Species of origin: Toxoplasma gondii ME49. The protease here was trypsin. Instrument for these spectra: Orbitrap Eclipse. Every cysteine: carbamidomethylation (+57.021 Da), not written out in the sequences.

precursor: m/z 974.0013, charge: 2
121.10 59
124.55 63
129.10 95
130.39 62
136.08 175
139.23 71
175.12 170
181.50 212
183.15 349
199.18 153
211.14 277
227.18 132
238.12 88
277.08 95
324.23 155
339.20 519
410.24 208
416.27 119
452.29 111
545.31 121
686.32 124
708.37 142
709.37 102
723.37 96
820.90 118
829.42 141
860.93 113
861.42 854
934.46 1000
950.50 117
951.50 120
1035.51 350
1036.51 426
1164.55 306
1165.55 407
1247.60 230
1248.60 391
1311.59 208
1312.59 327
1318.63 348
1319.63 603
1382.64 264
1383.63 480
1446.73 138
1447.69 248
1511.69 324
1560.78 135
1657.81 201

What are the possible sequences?
LLPLQAM[Oxidation]ETPEYEQLR
Chance of being right: 99%

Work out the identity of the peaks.
175.12,y1
416.27,y3
545.31,y4
708.37,y5
934.46,y7
1035.51,y8
1164.55,y9
1311.59,y10
1382.64,y11
860.93,y14(2+)
227.18,b2
324.23,b3
1247.60,y10-64
1318.63,y11-64
199.18,a2
339.20,int PLQ
410.24,int PLQA
452.29,int LPLQ
136.08,Y immonium
1165.55,y9 iso1
1312.59,y10 iso1

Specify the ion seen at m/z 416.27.
m/z 416.27, ion y3, the last 3 residues (QLR), charge 1+.

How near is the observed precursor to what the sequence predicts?
Referenced to the computed m/z of 973.9982, the error is +3.1 ppm.

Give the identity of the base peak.
The peak at m/z 934.46 is assigned to y7, which represents the last 7 residues (PEYEQLR), charge 1+.

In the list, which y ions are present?
y1, y3, y4, y5, y7, y8, y9, y10, y11 and y14.